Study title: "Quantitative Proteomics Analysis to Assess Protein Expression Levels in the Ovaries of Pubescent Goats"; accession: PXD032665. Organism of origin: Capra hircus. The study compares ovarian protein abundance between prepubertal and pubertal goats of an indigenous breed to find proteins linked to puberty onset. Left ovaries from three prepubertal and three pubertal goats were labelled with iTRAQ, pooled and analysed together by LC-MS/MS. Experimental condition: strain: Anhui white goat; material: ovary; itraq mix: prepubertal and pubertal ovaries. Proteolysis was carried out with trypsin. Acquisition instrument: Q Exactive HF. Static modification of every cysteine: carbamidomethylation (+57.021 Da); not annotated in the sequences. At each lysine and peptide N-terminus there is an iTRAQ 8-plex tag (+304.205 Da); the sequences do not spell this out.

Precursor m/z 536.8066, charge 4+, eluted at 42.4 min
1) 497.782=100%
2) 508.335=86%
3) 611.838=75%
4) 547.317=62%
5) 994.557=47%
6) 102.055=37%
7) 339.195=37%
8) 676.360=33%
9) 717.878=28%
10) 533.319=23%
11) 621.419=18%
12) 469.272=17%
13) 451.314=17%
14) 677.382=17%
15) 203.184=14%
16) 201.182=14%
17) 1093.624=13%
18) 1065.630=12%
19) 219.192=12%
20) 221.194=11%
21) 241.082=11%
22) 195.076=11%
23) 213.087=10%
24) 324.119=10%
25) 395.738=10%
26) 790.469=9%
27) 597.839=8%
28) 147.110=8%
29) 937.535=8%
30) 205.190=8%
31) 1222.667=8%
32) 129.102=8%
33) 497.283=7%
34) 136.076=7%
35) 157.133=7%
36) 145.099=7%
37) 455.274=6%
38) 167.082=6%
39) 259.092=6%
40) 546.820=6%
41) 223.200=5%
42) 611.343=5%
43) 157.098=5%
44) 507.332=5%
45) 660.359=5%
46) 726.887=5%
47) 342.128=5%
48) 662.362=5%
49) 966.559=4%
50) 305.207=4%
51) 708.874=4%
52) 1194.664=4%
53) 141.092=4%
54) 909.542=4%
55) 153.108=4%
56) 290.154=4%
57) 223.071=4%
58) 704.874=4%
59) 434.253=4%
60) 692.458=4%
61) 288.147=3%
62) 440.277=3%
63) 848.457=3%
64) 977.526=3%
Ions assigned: y1 +K (451.31), y2 +G (508.34), y3 +I (621.42), y4 +A (692.46), b3 +RTD (677.38), b3++ (339.20), b4 +I (790.47), b4++ (395.74), b5 +F (937.54), b5++ (469.27), b6 +G (994.56), b6++ (497.78), b7 +V (1093.62), b7++ (547.32), b8 +E (1222.67), b8++ (611.84), b9++ +E (676.36), b10++ +T (726.89), b3-NH3 (660.36), b6-NH3 (977.53), b10-H2O++ (717.88), a5 (909.54), a6 (966.56), a7 (1065.63), internal-GV-CO (129.10), internal-GV (157.10), internal-EE-H2O (241.08), internal-EE (259.09), immonium E (102.06)
Best match: RTDIFGVEETAIGK 99%
Mods: only the fixed ones | Formula: C81[13C]14H158N24[15N]2O29 | Theoretical neutral mass: 2143.2098 Da | Error: -5.8 ppm | Cleavages seen: 11 of 13 | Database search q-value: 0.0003